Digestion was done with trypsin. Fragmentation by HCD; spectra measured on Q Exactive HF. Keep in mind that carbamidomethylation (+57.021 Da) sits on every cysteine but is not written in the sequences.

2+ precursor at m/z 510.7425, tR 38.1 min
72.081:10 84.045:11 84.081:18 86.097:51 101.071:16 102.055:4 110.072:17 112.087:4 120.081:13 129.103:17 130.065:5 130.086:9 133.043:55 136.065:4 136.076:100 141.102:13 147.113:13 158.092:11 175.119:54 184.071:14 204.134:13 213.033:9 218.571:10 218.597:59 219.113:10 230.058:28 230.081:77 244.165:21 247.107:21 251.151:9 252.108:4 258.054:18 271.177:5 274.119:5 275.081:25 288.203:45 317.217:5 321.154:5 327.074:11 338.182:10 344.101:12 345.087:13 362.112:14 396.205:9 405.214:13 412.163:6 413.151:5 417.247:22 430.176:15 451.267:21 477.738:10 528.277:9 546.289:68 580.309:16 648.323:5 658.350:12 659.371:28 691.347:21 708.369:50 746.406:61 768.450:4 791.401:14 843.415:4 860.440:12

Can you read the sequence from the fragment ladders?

Precursor m/z = 510.7425, charge = 2+, neutral mass = 1019.470 Da.

y ladder from the C-terminus, baseline water + proton = 19.018:
y1 175.119: +156.101 = R
y2 288.203: +113.084 = L/I
y3 417.247: +129.044 = E
y4 546.289: +129.042 = E
y5 659.371: +113.082 = L/I
y6 746.406: +87.035 = S
y7 860.440: +114.034 = N
Subtracting the last y ion from MH+: 160.04 = C(+57.02)

b ladder from the N-terminus, baseline proton = 1.007:
b2 275.081: +274.074 = tentatively C(+57.02) + N, order unknown
b3 362.112: +87.031 = S

The peptide that matches is CNSIEEIR, with a calculated mass of 1019.471 Da. The masses do not tell L from I, so that choice is not read from the ladders.

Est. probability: 99%
Peak identities:
175.119,y1 +R
288.203,y2 +I
417.247,y3 +E
546.289,y4 +E
659.371,y5 +I
746.406,y6 +S
860.440,y7 +N
275.081,b2 +CN
362.112,b3 +S
158.092,y1-NH3
271.177,y2-NH3
528.277,y4-H2O
843.415,y7-NH3
258.054,b2-NH3
344.101,b3-H2O
345.087,b3-NH3
133.043,a1
84.045,Imm-E-H2O
86.097,Imm-L/I
102.055,Imm-E
112.087,Imm-R-NH3